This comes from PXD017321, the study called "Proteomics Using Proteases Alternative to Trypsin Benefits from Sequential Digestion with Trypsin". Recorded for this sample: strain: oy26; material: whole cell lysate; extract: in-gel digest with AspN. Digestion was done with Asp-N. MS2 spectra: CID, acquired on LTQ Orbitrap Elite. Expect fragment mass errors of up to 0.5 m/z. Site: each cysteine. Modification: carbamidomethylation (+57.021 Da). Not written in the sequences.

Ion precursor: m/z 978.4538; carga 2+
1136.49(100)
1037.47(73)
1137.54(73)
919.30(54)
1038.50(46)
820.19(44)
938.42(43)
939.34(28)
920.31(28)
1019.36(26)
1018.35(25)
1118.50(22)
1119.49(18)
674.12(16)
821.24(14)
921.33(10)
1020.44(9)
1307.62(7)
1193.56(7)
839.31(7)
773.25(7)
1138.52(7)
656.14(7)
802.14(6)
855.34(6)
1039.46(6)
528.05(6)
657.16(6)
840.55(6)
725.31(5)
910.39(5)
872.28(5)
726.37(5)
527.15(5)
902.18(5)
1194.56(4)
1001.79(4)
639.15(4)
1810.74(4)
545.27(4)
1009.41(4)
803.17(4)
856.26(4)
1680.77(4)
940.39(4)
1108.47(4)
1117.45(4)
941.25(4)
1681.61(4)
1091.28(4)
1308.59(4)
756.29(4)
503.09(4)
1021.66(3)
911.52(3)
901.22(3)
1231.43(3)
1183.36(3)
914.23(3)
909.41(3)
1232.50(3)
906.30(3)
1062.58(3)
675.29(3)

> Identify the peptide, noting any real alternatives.
ELRYYNVVVGNDEEEQ
P(correct): 99%

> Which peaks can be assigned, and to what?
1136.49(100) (b9+)
1037.47(73) (b8+)
1137.54(73) (b9+ isotope)
919.30(54) (y8+)
1038.50(46) (b8+ isotope)
820.19(44) (y7+)
938.42(43) (b7+)
939.34(28) (b7+ isotope)
920.31(28) (?)
1019.36(26) (b8-H2O+)
1018.35(25) (y9+)
1118.50(22) (b9-H2O+)
1119.49(18) (?)
674.12(16) (?)
821.24(14) (?)
921.33(10) (?)
1020.44(9) (?)
1307.62(7) (b11+)
1193.56(7) (b10+)
839.31(7) (b6+)
773.25(7) (?)
1138.52(7) (?)
656.14(7) (?)
802.14(6) (y7-H2O+)
855.34(6) (?)
1039.46(6) (?)
528.05(6) (?)
657.16(6) (?)
840.55(6) (?)
725.31(5) (b5+)
910.39(5) (a7+)
872.28(5) (?)
726.37(5) (?)
527.15(5) (?)
902.18(5) (y8-NH3+)
1194.56(4) (b10+ isotope)
1001.79(4) (?)
639.15(4) (?)
1810.74(4) (?)
545.27(4) (b4-NH3+)
1009.41(4) (?)
803.17(4) (?)
856.26(4) (?)
1680.77(4) (b14+)
940.39(4) (?)
1108.47(4) (?)
1117.45(4) (y10+)
941.25(4) (?)
1681.61(4) (b14+ isotope)
1091.28(4) (?)
1308.59(4) (b11+ isotope)
756.29(4) (?)
503.09(4) (?)
1021.66(3) (?)
911.52(3) (?)
901.22(3) (y8-H2O+)
1231.43(3) (y11+)
1183.36(3) (?)
914.23(3) (?)
909.41(3) (?)
1232.50(3) (y11+ isotope)
906.30(3) (?)
1062.58(3) (?)
675.29(3) (?)

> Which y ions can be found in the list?
y7, y8, y9, y10 and y11.

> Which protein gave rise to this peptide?
Large ribosomal subunit protein eL22 (rpl22, Q09668), residues 102 to 117.

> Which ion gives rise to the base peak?
The ion at m/z 1136.49 is b9+, corresponding to the first 9 residues (ELRYYNVVV), charge 1+.